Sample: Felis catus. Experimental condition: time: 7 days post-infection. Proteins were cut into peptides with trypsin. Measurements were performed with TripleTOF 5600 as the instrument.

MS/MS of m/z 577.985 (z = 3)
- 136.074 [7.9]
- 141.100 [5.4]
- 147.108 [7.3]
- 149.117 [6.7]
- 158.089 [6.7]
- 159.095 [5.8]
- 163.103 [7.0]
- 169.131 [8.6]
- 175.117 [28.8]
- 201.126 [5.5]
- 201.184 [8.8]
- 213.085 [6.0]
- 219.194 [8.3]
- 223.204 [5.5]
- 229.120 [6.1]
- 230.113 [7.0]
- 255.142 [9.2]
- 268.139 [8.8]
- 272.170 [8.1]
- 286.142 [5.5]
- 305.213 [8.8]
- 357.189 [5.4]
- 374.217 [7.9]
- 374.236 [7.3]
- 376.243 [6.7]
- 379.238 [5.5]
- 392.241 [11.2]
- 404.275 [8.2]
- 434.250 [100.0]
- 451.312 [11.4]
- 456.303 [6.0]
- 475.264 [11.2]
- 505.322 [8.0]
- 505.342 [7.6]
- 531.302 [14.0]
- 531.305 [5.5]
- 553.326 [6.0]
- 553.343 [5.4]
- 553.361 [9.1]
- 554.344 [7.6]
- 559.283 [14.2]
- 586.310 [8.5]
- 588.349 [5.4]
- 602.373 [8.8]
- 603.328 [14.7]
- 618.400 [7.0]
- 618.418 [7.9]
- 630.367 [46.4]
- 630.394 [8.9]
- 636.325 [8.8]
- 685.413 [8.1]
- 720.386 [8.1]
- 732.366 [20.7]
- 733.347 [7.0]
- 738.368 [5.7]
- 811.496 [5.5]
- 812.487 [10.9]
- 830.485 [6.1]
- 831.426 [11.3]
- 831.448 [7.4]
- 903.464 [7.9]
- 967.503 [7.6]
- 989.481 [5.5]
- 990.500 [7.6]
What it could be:
1. (itraq8)-EPVISAVEQTAQR (0.99)
Mods: an iTRAQ 8-plex tag on the N-terminus; Formula: C67[13C]7H126N21[15N]O25; Monoisotopic mass: 1730.9470 Da; Intensity explained: 46%; Backbone bonds with an ion: 11 of 12; Protein's organism: Felis catus
Assignments: 158.09 [y1-NH3], 175.12 [y1], 230.11 [internal QT], 305.21 [whole tag], 357.19 [y3-NH3], 374.22 [y3], 434.25 [b1], 475.26 [y4], 531.31 [b2], 602.37 [a3], 603.33 [y5], 630.37 [b3], 732.37 [y6], 812.49 [b5-H2O], 830.49 [b5], 831.43 [y7], 989.48 [y9]